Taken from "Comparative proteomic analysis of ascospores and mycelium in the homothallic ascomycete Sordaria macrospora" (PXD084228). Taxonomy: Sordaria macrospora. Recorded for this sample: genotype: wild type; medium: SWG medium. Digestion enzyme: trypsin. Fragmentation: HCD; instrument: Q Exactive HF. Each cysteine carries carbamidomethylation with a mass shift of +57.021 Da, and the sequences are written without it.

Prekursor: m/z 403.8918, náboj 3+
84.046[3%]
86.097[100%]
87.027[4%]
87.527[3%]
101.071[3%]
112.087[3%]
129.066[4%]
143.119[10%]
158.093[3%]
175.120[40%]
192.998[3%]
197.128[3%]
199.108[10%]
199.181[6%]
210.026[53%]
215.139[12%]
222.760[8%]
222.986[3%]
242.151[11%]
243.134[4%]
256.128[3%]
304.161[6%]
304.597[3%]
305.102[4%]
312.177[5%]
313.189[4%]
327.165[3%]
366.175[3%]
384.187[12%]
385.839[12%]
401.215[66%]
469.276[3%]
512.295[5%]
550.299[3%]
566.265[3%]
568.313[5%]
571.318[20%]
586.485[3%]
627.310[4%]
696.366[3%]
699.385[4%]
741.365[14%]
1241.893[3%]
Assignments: 175.120 y1 +R, 304.161 y2 +E, 401.215 y3 +P, 571.318 y5 +GL, 699.385 y7 +GA, 242.151 b2 +LQ, 313.189 b3 +A, 568.313 b6 +PTG, 696.366 b8 +AG, 158.093 y1-NH3, 384.187 y3-NH3, 550.299 b6-H2O, 129.066 int. GA, 199.108 int. PT, 256.128 int. PTG, 327.165 int. APTG, 84.046 immonium E-H2O, 86.097 immonium L/I, 101.071 immonium Q, 112.087 immonium R-NH3
Matches:
1. LQAPTGAGLPER	0.99
Mass error: +1.8 ppm | Matched intensity: 65% | Bond coverage: 9 of 11 | Source protein: Aconitate hydratase, mitochondrial (SMACR_03518, A0A8S9A201) | Residues: 511-522 | Observed mass: 1208.654 Da | Order not shown by the fragments: L1-Q2, P4-T5